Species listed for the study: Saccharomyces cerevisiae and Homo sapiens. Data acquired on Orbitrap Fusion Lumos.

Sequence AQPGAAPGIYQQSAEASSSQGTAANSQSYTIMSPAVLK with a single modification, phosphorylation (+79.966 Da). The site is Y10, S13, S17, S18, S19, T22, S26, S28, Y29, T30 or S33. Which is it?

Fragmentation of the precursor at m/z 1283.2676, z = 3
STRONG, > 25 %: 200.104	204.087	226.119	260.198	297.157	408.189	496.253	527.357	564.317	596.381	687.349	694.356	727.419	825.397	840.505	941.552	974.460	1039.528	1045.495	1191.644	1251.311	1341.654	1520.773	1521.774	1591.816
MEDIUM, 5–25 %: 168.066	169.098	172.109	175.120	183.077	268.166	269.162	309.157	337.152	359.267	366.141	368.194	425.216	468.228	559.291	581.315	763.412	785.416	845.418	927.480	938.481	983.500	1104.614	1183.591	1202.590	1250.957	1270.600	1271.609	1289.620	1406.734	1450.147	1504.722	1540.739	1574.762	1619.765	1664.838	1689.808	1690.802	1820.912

The evidence from y6 at 694.356, y7 at 825.397 and y8 at 938.481 fits S33 and not T30. On the basis of y6 at 694.356, y7 at 825.397 and y9 at 1039.528, the site that fits is S33, not Y29. Placement on S33 fits y6 at 694.356, y7 at 825.397 and y9 at 1039.528; placement on S28 does not. AQPGAAPGIYQQSAEASSSQGTAANSQSYTIMS(+79.97)PAVLK, with S33 as the site.

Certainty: 0.99
Peak assignments:
mz,ion
297.157,b3
527.357,y5
226.119,int QP
727.419,y7-98
496.253,b6
1039.528,y9
260.198,y2
596.381,y6-98
941.552,y9-98
200.104,b2
694.356,y6
408.189,b5-17
1521.774,y14-98 M+1
825.397,y7
1191.644,y11-98
1591.816,y15-98
1520.773,y14-98
840.505,y8-98
687.349,int PGIYQQ
359.267,y3
1289.620,y11
1406.734,y13-98
269.162,a3
1504.722,y13
763.412,b9
268.166,int PGI
1690.802,y15 M+1
938.481,y8
425.216,b5
1271.609,y11-18
1820.912,y18-98
1104.614,y10-98
1202.590,y10
183.077,b2-17
337.152,b4-17
1689.808,y15
169.098,int AP
172.109,a2
559.291,int PGIYQ
1540.739,b16